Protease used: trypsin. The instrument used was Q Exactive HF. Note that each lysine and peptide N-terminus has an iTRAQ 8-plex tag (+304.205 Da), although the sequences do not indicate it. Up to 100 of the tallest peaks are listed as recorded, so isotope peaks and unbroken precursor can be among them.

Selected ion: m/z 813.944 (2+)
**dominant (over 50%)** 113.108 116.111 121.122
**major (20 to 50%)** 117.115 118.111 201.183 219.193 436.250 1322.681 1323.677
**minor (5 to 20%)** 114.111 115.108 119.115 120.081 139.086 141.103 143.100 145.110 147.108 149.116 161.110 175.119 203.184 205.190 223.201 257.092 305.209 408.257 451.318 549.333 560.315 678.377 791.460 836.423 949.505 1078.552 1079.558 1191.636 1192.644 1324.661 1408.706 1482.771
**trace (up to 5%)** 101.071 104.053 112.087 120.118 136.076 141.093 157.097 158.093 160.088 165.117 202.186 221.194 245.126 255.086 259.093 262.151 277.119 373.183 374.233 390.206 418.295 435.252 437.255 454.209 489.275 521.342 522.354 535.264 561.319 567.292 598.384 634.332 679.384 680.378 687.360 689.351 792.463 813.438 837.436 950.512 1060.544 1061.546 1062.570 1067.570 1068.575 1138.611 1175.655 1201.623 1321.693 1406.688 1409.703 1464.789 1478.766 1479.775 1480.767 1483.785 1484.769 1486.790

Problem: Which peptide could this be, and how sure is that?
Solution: MIELFEAVQSR [99%]

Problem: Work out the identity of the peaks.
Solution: y1 at 175.119 | y2 at 262.151 | y3 at 390.206 | y4 at 489.275 | y5 at 560.315 | y6 at 689.351 | y7 at 836.423 | y8 at 949.505 | y9 at 1078.552 | y10 at 1191.636 | b1 at 436.250 | b2 at 549.333 | b3 at 678.377 | b4 at 791.460 | b6 at 1067.570 | b7 at 1138.611 | y1-NH3 at 158.093 | y2-NH3 at 245.126 | y3-NH3 at 373.183 | y9-H2O at 1060.544 | a1 at 408.257 | a2 at 521.342 | imm Q at 101.071 | imm M at 104.053 | imm R-NH3 at 112.087 | whole tag at 305.209 | reporter ion at 113.108 | reporter ion at 114.111 | reporter ion at 115.108 | reporter ion at 116.111 | reporter ion at 117.115 | reporter ion at 118.111 | reporter ion at 119.115 | reporter ion at 120.118 | reporter ion at 121.122 | b1 M+1 at 437.255 | y5 M+1 at 561.319 | b3 M+1 at 679.384 | b4 M+1 at 792.463 | y8 M+1 at 950.512 | y9-H2O M+1 at 1061.546 | b6 M+1 at 1068.575 | y9 M+1 at 1079.558 | y10 M+1 at 1192.644

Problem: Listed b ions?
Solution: b1, b2, b3, b4, b6 and b7.

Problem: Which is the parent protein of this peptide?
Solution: ArfGAP with SH3 domain, ankyrin repeat and PH domain 1b (A0A3Q1HQK3), residues 545 to 555; it is shared, with other genes numbering 3.

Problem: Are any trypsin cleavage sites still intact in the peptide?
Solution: None.

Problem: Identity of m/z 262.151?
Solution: The signal at m/z 262.151 is annotated y2: the last 2 residues (SR), charge 1+.